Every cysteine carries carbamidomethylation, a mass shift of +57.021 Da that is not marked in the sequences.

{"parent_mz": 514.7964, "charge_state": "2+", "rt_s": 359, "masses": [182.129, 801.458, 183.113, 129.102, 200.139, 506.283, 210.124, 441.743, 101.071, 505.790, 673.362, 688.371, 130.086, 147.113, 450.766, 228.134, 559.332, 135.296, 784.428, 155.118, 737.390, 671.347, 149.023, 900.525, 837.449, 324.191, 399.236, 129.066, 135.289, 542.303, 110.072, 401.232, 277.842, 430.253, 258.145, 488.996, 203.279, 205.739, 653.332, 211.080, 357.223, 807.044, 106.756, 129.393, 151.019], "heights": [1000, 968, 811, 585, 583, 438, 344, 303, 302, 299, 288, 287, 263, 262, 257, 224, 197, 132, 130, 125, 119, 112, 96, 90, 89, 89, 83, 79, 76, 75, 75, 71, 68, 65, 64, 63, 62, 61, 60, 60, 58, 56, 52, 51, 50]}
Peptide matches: {"QVLERQQK": 0.99}
Formula: C43H77N15O14; Mass error: +0.8 ppm; Matched intensity: 64%; Bond coverage: 5 of 7; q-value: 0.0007; Organism: Mus musculus; Neutral mass: 1027.578 Da; Residues the ladder does not order: R5-Q7
Peak assignments:
ion	m/z
a1	101.071
y1-H2O	129.102
y1-NH3	130.086
y1	147.113
a2	200.139
b2-H2O	210.124
b2	228.134
y2-NH3	258.145
b3-NH3	324.191
internal LER	399.236
y6(2+)	401.232
b7(2+)	441.743
y7(2+)	450.766
prec-H2O(2+)	505.790
prec-NH3(2+)	506.283
y4-NH3	542.303
y4	559.332
y5-NH3	671.347
y5	688.371
b6-NH3	737.390
y6-NH3	784.428
y6	801.458
y7	900.525

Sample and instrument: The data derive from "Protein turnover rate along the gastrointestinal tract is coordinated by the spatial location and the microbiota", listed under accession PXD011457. The analysed material came from Mus musculus. Recorded for this sample: fraction: SAX fraction pH 11. The digesting enzyme was trypsin. Fragment ions were generated by HCD.